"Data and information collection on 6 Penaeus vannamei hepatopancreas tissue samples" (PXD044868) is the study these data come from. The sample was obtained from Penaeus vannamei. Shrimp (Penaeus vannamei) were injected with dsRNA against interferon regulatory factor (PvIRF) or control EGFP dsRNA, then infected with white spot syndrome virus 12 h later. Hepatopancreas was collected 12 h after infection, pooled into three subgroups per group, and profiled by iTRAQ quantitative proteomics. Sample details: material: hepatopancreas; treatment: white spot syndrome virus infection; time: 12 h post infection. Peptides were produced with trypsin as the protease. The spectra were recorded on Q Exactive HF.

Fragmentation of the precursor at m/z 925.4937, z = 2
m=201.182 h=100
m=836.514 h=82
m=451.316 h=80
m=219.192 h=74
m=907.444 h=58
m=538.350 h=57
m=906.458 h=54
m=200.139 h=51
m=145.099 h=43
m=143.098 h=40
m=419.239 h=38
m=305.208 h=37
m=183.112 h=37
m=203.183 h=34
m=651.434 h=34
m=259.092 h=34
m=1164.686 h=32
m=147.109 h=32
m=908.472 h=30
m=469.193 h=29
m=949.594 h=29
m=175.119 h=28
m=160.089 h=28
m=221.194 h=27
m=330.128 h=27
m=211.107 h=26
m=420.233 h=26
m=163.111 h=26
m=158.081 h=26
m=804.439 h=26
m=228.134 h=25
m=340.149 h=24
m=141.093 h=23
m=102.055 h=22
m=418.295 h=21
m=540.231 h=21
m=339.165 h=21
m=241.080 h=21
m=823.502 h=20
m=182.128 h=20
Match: QVEEAESQIGQLSK[+304.2054] - high
Modified residues: an iTRAQ 8-plex tag on K14 | Chemical formula: C71[13C]7H132N21[15N]O29 | Monoisotopic mass: 1848.9736 Da | Mass error: -0.4 ppm | Protein match: Putative myosin heavy chain, muscle-like (C7M84_008710, A0A3R7P1J2) | Species: Penaeus vannamei | Residues the ladder does not order: Q1-V2, E3-E6, S7-Q8, G10-Q11
Assignments: 102.06 is Imm-E, 200.14 is a2, 211.11 is b2-NH3, 228.13 is b2, 330.13 is int. EEA, 339.17 is b3-H2O, 340.15 is b3-NH3, 451.32 is y1, 469.19 is b4-NH3, 538.35 is y2, 540.23 is b5-NH3, 651.43 is y3, 836.51 is y5, 949.59 is y6, 1164.69 is y8